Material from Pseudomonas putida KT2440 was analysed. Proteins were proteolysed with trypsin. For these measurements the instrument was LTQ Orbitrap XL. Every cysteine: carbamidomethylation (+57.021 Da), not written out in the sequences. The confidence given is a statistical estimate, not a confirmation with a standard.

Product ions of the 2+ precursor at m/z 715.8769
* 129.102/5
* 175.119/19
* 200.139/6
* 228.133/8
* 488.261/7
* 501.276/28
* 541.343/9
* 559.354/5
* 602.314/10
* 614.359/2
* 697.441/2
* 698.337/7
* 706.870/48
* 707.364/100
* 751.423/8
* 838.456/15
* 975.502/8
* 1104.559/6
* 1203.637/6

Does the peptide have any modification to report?
No, none to report.

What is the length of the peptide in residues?
A total of 13 residues.

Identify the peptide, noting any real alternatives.
QVVEHSHLPAASR (confident, 99%)

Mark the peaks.
175.12 y(1), 501.28 y(5), 614.36 y(6), 751.42 y(7), 838.46 y(8), 975.50 y(9), 488.26 y(9)++, 1104.56 y(10), 1203.64 y(11), 602.31 y(11)++, 228.13 b(2), 200.14 a(2), 706.87 parent-H2O++, 707.36 parent-NH3++

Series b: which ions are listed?
b2.

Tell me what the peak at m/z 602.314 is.
The peak at m/z 602.314 belongs to y(11)++, i.e. the last 11 residues (VEHSHLPAASR), charge 2+.

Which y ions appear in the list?
y1, y5, y6, y7, y8, y9, y10 and y11.

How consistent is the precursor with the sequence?
The m/z calculates to 715.8786, so the error is -2.3 ppm.